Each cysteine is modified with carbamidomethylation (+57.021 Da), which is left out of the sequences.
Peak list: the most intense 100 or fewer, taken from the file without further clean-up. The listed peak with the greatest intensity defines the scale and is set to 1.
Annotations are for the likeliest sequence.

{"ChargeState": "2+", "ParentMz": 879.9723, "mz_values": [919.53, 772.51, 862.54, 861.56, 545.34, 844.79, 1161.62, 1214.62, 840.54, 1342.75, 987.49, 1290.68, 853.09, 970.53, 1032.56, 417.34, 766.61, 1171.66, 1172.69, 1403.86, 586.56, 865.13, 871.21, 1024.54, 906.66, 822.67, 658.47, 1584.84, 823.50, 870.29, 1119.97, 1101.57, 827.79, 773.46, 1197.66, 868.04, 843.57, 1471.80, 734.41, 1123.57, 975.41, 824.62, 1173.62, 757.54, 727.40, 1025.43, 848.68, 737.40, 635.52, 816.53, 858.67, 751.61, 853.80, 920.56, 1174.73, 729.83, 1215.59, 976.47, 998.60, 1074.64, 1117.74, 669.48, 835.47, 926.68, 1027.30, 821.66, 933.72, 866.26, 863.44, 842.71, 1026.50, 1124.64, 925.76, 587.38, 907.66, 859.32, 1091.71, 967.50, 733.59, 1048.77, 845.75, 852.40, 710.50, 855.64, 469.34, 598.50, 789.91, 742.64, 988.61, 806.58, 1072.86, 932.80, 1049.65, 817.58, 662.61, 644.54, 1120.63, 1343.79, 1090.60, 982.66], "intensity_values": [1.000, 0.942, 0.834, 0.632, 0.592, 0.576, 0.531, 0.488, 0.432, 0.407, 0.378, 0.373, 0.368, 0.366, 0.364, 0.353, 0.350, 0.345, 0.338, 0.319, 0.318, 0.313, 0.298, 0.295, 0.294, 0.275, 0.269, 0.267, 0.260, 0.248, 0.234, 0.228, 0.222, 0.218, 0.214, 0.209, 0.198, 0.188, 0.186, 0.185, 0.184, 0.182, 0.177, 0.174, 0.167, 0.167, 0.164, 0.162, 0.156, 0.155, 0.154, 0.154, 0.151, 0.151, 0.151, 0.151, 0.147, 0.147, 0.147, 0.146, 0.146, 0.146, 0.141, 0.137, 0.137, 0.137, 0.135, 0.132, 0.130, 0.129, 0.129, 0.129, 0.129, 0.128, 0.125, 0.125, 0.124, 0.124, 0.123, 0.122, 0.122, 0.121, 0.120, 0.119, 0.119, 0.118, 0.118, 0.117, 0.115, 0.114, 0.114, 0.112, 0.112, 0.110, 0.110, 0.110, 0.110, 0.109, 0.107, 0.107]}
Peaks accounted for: y3+ (417.34), y4+ (545.34), y5+ (658.47), y6+ (772.51), y7+ (919.53), y8+ (1032.56), y9+ (1161.62), y10+ (1290.68), y11+ (1403.86), y12++ (766.61), b4+ (469.34), b5+ (598.50), b6+ (727.40), b7+ (840.54), b8+ (987.49), b9+ (1101.57), b10+ (1214.62), b11+ (1342.75), b12+ (1471.80), b13+ (1584.84), b6-NH3+ (710.50), b10-NH3+ (1197.66), precursor-H2O++ (871.21), y6+ isotope (773.46), y7+ isotope (920.56), b8+ isotope (988.61), b10+ isotope (1215.59), b11+ isotope (1343.79)
Rank 1: NLQLEELFNLQELR, probability 0.99
Modified residues: none
Calculated mass: 1757.9312 Da
Share of listed intensity explained: 40%
Cleavages seen: 12 of 13
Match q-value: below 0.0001
Measured neutral mass: 1757.930 Da
Order not shown by the fragments: N1-L2

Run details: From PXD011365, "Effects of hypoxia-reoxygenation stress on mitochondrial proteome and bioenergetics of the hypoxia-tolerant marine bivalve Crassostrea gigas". Species sampled: Magallana gigas. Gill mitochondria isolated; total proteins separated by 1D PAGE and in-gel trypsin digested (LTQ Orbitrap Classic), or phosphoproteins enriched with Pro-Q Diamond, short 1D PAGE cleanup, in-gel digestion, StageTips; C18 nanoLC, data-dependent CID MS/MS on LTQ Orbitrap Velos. Digest: trypsin. Fragment masses are of low resolution, good to about 0.5 m/z.